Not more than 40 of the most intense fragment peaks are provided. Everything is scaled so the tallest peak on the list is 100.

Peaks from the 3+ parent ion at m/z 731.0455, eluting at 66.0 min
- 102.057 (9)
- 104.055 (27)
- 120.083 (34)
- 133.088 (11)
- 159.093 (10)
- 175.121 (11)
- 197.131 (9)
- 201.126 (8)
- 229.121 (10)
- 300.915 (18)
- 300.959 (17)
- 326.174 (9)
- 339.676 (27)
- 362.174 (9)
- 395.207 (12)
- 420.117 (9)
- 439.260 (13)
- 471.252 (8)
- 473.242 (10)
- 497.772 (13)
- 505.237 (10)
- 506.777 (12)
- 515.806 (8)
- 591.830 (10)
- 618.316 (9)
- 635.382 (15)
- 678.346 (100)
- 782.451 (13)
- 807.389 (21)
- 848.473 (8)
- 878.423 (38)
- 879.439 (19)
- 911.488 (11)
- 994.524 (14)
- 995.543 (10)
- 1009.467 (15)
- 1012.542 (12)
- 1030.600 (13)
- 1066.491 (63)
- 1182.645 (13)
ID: LPEVPVFETIGMAEPWGYR (prob. 98%)
Calculated mass: 2190.0820 Da
Intensity explained: 75%
Bond coverage: 12 of 18
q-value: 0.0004
Order not shown by the fragments: L1-V4, P5-V6, P15-W16, G17-Y18
Ion assignments: 175.121 y1 | 395.207 y3 | 678.346 y5 | 339.676 y5++ | 807.389 y6 | 878.423 y7 | 1009.467 y8 | 505.237 y8++ | 1066.491 y9 | 439.260 b4 | 635.382 b6 | 782.451 b7 | 911.488 b8 | 1012.542 b9 | 1182.645 b11 | 994.524 b9-H2O | 197.131 int. VP | 201.126 int. EV-CO | 229.121 int. EV | 326.174 int. PEV | 473.242 int. PVFE | 102.057 imm. E | 104.055 imm. M | 120.083 imm. F | 159.093 imm. W

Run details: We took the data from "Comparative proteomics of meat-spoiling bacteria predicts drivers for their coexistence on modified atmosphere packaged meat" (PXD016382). Conditions of this sample: material: bacterial cells; medium: meat simulation medium; time: exponential growth phase. Proteolytic enzyme: trypsin. The mass spectrometer used was Q Exactive HF-X, with HCD as the fragmentation method.